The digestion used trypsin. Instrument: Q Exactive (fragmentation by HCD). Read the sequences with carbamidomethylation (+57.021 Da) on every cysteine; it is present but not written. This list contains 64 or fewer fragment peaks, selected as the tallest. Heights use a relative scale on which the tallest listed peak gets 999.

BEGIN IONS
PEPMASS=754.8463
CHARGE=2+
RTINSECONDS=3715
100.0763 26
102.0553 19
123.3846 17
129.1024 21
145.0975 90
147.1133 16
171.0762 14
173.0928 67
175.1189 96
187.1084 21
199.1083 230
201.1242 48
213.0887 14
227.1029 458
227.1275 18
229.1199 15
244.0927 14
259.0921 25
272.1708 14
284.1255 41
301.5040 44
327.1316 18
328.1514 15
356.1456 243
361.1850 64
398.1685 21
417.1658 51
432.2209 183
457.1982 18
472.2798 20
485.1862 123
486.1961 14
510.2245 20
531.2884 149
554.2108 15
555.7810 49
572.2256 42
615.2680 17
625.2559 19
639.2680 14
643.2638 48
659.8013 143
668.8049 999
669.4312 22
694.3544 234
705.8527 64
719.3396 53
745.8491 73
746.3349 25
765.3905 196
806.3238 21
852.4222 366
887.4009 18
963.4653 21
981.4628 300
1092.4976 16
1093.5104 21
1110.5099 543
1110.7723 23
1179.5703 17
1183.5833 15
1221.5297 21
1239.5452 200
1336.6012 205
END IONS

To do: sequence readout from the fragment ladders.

Precursor (2+) at m/z 754.8463: neutral mass 1507.678 Da.

The y series is read from the C-terminus and starts from water plus a proton (19.018):
y1 175.1189: +156.1011 = R
y? 361.1850: +186.0661 = a gap (could be W, or A + D, or E + G, in either order)
y? 432.2209: +71.0359 = A
y? 531.2884: +99.0675 = V
y? 694.3544: +163.0660 = Y
y? 765.3905: +71.0361 = A
y? 852.4222: +87.0317 = S
y? 981.4628: +129.0406 = E
y? 1110.5099: +129.0471 = E
y? 1239.5452: +129.0353 = E
y? 1336.6012: +97.0560 = P
Delta mass, final y ion to intact peptide (MH+): 172.08 = a gap (could be A + T, in either order)

Combined: <gap 172.08>PEEESAYVA<gap 186.0661>R. These steps give only the mass of each gap.

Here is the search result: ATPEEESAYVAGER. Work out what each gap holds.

AT accounts for the 172.08 gap (calc. 172.085).
GE accounts for the 186.0661 gap (calc. 186.064).
Whole peptide: calculated 1507.679 Da, measured 1507.678.

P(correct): 99%
Fragment assignments:
175.1189	y(1) +R
361.1850	y(3) +GE
432.2209	y(4) +A
531.2884	y(5) +V
694.3544	y(6) +Y
765.3905	y(7) +A
852.4222	y(8) +S
981.4628	y(9) +E
1110.5099	y(10) +E
1239.5452	y(11) +E
1336.6012	y(12) +P
668.8049	y(12)++
173.0928	b(2) +AT
963.4653	y(9)-H2O
1092.4976	y(10)-H2O
1221.5297	y(11)-H2O
659.8013	y(12)-H2O++
510.2245	b(5)-H2O
639.2680	b(6)-H2O
145.0975	a(2)
745.8491	precursor-H2O++
746.3349	precursor-NH3++
199.1083	int TP
227.1029	int PE
259.0921	int EE
328.1514	int TPE
356.1456	int PEE
485.1862	int PEEE
102.0553	Imm-E
1093.5104	y(10)-H2O iso1